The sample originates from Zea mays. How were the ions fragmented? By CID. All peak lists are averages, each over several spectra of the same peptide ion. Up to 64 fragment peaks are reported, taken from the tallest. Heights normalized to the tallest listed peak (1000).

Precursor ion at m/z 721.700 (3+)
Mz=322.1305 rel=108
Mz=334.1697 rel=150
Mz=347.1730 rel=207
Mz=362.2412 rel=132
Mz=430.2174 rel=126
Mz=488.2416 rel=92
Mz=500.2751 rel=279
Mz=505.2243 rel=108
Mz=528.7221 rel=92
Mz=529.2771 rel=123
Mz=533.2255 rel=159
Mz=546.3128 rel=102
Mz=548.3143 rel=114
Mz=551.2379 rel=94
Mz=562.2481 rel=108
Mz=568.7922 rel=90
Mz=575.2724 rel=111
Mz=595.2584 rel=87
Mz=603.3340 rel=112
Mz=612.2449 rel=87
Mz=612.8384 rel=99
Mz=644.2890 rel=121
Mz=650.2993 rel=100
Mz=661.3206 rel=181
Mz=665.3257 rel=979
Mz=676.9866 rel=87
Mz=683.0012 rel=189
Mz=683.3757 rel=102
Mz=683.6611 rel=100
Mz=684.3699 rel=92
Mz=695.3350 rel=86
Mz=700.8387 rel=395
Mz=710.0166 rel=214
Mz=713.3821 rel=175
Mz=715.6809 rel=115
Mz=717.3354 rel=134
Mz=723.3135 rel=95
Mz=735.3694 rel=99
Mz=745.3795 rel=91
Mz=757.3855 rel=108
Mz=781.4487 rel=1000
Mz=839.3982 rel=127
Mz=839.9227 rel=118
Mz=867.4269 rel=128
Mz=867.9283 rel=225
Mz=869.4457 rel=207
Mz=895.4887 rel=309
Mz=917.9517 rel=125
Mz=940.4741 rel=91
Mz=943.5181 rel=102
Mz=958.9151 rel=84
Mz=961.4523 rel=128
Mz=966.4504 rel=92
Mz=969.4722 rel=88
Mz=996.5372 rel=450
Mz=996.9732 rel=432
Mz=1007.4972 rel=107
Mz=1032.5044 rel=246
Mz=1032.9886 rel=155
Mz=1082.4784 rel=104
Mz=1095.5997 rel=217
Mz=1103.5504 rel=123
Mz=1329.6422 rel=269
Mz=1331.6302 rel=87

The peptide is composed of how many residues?
A total of 20 residues.

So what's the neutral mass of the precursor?
2162.078 Da, calculated as (m/z − 1.00728) × 3.

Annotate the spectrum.
  546.3128 y(5)
  683.3757 y(6)
  869.4457 y(7)
  940.4741 y(8)
  1103.5504 y(9)
  1329.6422 y(11)
  665.3257 y(11)++
  700.8387 y(12)++
  757.3855 y(13)++
  867.4269 y(15)++
  917.9517 y(16)++
  996.9732 y(18)++
  1032.5044 y(19)++
  430.2174 b(5)
  650.2993 b(7)
  529.2771 y(5)-NH3
  745.3795 b(8)-H2O
  715.6809 precursor-H2O+++
  322.1305 int TGY
  334.1697 int GYL
  684.3699 y(6) isotope
  867.9283 y(15)++ isotope
  1032.9886 y(19)++ isotope

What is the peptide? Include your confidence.
1. VAGTTGYLAPEYAWHGQLTK, 0.99